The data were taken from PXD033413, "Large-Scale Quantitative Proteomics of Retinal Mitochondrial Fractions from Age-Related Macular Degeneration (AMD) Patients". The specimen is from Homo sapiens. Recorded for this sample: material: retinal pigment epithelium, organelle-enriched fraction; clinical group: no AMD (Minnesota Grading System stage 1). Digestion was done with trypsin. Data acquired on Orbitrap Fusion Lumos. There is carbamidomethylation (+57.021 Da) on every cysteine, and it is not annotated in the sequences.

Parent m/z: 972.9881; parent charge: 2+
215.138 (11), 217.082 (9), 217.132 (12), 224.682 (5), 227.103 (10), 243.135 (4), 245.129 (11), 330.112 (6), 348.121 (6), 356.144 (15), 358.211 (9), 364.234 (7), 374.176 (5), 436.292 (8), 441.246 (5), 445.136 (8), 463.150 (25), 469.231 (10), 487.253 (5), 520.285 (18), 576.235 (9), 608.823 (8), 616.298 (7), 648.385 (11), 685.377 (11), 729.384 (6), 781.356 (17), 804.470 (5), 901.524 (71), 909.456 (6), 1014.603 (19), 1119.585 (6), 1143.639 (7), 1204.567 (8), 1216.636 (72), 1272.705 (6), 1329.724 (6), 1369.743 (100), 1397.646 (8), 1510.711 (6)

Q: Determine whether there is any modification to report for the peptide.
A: No, none to report.

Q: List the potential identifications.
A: {"DTMDLPEELPGVKPFTR": 0.99}

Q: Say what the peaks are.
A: y4+ at 520.285, y5+ at 648.385, y7+ at 804.470, y8+ at 901.524, y9+ at 1014.603, y10+ at 1143.639, y11+ at 1272.705, y12+ at 1369.743, y12++ at 685.377, b2+ at 217.082, b3+ at 348.121, b4+ at 463.150, b5+ at 576.235, b3-H2O+ at 330.112, b4-H2O+ at 445.136, int. EL-CO at 215.138, int. PF-CO at 217.132, int. PE at 227.103, int. EL at 243.135, int. PF at 245.129, int. PEE at 356.144, int. LPEE at 469.231

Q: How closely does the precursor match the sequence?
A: -2.4 ppm, based on a calculated m/z of 972.9904.

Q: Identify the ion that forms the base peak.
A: m/z 1369.743 = y12+; the last 12 residues (PEELPGVKPFTR), charge 1+.

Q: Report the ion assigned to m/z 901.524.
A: The m/z 901.524 peak is y8+, meaning the last 8 residues (PGVKPFTR), charge 1+.

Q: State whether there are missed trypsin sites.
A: It has none.